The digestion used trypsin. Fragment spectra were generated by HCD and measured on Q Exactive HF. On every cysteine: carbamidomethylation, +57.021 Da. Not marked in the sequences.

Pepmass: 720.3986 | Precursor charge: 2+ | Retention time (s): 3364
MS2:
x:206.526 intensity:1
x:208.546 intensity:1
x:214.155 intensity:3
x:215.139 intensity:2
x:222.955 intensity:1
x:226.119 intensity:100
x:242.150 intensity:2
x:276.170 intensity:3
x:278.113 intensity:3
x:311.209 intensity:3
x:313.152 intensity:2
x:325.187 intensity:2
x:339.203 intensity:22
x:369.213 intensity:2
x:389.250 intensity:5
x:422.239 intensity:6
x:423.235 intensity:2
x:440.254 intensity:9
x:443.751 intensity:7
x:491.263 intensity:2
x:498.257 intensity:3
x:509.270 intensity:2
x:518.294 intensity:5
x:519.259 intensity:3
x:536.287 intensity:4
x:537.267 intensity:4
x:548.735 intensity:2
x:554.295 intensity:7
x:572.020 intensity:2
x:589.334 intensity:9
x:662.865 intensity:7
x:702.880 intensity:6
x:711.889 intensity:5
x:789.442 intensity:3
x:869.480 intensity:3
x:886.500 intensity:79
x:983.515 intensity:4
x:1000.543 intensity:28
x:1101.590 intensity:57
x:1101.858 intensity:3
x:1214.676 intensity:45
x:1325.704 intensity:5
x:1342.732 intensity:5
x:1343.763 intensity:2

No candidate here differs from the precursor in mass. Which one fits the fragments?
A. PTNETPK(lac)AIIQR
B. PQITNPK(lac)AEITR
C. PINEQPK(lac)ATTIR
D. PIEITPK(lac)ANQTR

B, sequence PQITNPK(lac)AEITR. The b and y ion matches total 2 for A, 15 for B, 3 for C and 2 for D.

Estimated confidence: 0.90
Assignments: 214.155 -> internal QI-CO | 215.139 -> internal IT | 226.119 -> b2 | 242.150 -> internal QI | 276.170 -> y2 | 311.209 -> a3 | 313.152 -> internal TNP | 339.203 -> b3 | 369.213 -> internal PK(lac)A | 389.250 -> y3 | 422.239 -> b4-H2O | 440.254 -> b4 | 443.751 -> y7²⁺ | 498.257 -> internal PK(lac)AE | 518.294 -> y4 | 536.287 -> b5-H2O | 537.267 -> b5-NH3 | 554.295 -> b5 | 589.334 -> y5 | 662.865 -> y11-H2O²⁺ | 711.889 -> prec-NH3²⁺ | 789.442 -> y6 | 869.480 -> y7-NH3 | 886.500 -> y7 | 983.515 -> y8-NH3 | 1000.543 -> y8 | 1101.590 -> y9 | 1214.676 -> y10 | 1325.704 -> y11-NH3 | 1342.732 -> y11